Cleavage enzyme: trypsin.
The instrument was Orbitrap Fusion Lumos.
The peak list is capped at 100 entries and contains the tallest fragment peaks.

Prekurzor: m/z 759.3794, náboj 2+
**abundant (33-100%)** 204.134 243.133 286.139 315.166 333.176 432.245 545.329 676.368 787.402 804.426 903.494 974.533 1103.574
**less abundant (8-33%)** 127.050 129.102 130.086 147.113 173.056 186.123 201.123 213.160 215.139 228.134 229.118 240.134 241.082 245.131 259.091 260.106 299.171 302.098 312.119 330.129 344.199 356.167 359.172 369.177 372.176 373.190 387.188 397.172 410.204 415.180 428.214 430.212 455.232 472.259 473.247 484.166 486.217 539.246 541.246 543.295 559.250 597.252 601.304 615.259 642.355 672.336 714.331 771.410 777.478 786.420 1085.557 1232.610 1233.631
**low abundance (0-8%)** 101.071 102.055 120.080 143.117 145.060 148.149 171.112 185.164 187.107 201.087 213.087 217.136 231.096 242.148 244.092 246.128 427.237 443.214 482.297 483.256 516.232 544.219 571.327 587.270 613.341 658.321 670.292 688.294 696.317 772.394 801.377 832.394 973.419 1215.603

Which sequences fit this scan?
- GDLEEAVQMLVEGK - 0.99

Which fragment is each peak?
  974.533 y9
  1103.574 y10
  432.245 y4
  903.494 y8
  804.426 y7
  333.176 y3
  315.166 y3-H2O
  204.134 y2
  676.368 y6
  243.133 int. LE
  286.139 b3
  545.329 y5
  787.402 y7-NH3
  215.139 int. LE-CO
  299.171 int. AVQ
  1232.610 y11
  372.176 int. LEE
  415.180 b4
  615.259 b6
  430.212 int. AVQM
  259.091 int. EE
  129.102 y1-H2O
  228.134 int. VQ
  472.259 int. VQML
  1085.557 y10-H2O
  201.123 int. DL-CO
  330.129 int. EEA
  373.190 int. QML
  359.172 int. VQM
  147.113 y1
  229.118 int. DL
  260.106 int. QM
  245.131 int. ML
  344.199 int. MLV
  786.420 y7-H2O
  397.172 b4-H2O
  173.056 b2
  387.188 a4
  312.119 int. EEA-H2O
  186.123 y2-H2O
  213.160 int. LV
  597.252 b6-H2O
  241.082 int. EE-H2O
  130.086 y1-NH3
  714.331 b7
  428.214 int. EAVQ
  443.214 int. LEEA
  185.164 int. LV-CO
  102.055 Imm-E
  516.232 a5
  201.087 int. EA
  544.219 b5
  187.107 y2-NH3
  231.096 int. EE-CO
  217.136 int. ML-CO
  101.071 Imm-Q
  143.117 int. AV-CO
  145.060 a2
  696.317 b7-H2O
  973.419 b9
  171.112 int. AV

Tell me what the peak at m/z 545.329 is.
At m/z 545.329: y5, corresponding to the last 5 residues (LVEGK), charge 1+.

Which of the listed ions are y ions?
y1, y2, y3, y4, y5, y6, y7, y8, y9, y10 and y11.

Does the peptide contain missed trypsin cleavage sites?
Missed cleavages: none.